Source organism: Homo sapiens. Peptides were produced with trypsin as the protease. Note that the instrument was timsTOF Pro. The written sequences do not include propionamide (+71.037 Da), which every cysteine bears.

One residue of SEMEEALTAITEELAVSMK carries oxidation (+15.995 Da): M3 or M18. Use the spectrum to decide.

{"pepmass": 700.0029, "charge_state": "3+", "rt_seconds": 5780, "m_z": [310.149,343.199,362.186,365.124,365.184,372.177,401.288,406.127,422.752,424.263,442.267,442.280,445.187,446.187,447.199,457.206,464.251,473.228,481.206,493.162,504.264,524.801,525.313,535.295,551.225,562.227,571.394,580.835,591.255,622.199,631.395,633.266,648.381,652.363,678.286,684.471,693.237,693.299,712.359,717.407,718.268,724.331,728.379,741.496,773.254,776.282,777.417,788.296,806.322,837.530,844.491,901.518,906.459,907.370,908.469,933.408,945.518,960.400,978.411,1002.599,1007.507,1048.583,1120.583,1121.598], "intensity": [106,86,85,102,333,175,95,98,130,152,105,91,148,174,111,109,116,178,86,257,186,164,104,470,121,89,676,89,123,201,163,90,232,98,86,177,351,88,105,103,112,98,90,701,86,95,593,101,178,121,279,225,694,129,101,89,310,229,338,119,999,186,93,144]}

The fragment evidence, y7 at 777.417, y8 at 906.459 and y9 at 1007.507, agrees with M3 but not with M18. Position of the modification: M3. Written out: SEM[+15.9949]EEALTAITEELAVSMK.

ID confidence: confident, 99%
Peak assignments: y3 365.184; internal EEL 372.177; internal EM[+15.9949]E 406.127; y4 464.251; b4 493.162; y9²⁺ 504.264; y5 535.295; b5 622.199; y6 648.381; b6 693.237; y7 777.417; b7 806.322; y8 906.459; b8 907.370; b9-H2O 960.400; b9 978.411; y9 1007.507; y10 1120.583